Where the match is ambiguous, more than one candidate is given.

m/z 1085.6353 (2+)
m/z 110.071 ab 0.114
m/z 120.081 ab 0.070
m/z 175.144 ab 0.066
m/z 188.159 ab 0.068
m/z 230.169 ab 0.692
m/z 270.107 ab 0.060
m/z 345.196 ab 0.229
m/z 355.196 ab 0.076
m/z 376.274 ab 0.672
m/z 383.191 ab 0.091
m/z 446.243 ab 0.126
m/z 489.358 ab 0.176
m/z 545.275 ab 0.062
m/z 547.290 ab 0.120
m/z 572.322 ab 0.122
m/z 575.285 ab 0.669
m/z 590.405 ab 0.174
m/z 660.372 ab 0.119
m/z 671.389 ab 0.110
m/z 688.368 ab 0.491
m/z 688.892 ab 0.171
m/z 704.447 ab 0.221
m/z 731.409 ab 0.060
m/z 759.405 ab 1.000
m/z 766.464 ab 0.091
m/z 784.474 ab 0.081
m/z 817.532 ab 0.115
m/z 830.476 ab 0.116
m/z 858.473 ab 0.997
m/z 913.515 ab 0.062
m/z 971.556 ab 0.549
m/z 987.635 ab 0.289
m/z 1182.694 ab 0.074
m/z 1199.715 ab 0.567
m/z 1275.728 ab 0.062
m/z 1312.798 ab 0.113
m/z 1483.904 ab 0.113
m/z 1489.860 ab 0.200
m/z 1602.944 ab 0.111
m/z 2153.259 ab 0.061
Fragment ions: 376.274 = y1, 489.358 = y2, 590.405 = y3, 704.447 = y4, 817.532 = y5, 987.635 = y7, 1199.715 = y9, 1312.798 = y10, 345.196 = b1, 446.243 = b2, 575.285 = b3, 688.368 = b4, 759.405 = b5, 858.473 = b6, 971.556 = b7, 1182.694 = y9-NH3, 547.290 = a3, 660.372 = a4, 731.409 = a5, 830.476 = a6, 270.107 = internal-PDG, 383.191 = internal-IPDG, 230.169 = whole tag
Best candidate: [TMT6plex]-DTEIAVIPDGLLNTIK[TMT6plex] - 0.99
Modifications: a TMT 6/10/11-plex tag on the N-terminus and a TMT 6/10/11-plex tag on K16 | Theoretical neutral mass: 2169.2662 Da | Precursor mass error: -4.7 ppm | Share of listed intensity explained: 83% | From protein: lysophospholipase (NEMVEDRAFT_v1g115565, A7SEQ9) | Residues: 578-593 | Residues the ladder does not order: P8-D9, G10-L11

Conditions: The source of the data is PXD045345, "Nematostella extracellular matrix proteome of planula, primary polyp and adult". The sample under study is from Nematostella vectensis. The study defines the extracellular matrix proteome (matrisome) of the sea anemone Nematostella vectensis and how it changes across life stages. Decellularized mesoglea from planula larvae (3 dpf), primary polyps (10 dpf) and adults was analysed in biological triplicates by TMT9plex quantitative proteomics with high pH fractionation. Conditions of this sample: material: decellularized mesoglea (extracellular matrix). enzyme=trypsin. The mass spectrometer was Q Exactive.